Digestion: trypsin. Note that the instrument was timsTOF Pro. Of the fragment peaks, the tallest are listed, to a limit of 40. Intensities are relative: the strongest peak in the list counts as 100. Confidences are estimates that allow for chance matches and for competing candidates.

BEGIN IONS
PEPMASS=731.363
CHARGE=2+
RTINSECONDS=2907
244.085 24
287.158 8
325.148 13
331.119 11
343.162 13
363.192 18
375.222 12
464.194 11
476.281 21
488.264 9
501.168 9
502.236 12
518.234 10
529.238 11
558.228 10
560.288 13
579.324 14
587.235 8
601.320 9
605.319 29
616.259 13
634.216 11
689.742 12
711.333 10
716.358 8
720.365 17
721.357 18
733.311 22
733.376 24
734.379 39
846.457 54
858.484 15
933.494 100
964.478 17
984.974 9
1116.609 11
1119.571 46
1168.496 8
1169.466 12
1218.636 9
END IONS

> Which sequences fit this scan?
ENVWSLQEITSR
Probability correct: 99%
Lower-ranked matches: nothing close

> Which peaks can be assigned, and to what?
m/z 325.148: b3-H2O
m/z 343.162: b3
m/z 363.192: y3
m/z 476.281: y4
m/z 529.238: b4
m/z 560.288: y9^2
m/z 601.320: y10-NH3^2
m/z 605.319: y5
m/z 616.259: b5
m/z 711.333: b6-H2O
m/z 716.358: y6-NH3
m/z 733.376: y6
m/z 846.457: y7
m/z 933.494: y8
m/z 1119.571: y9
m/z 1218.636: y10

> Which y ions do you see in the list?
y3, y4, y5, y6, y7, y8, y9 and y10.

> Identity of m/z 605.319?
m/z 605.319, ion y5, the last 5 residues (EITSR), charge 1+.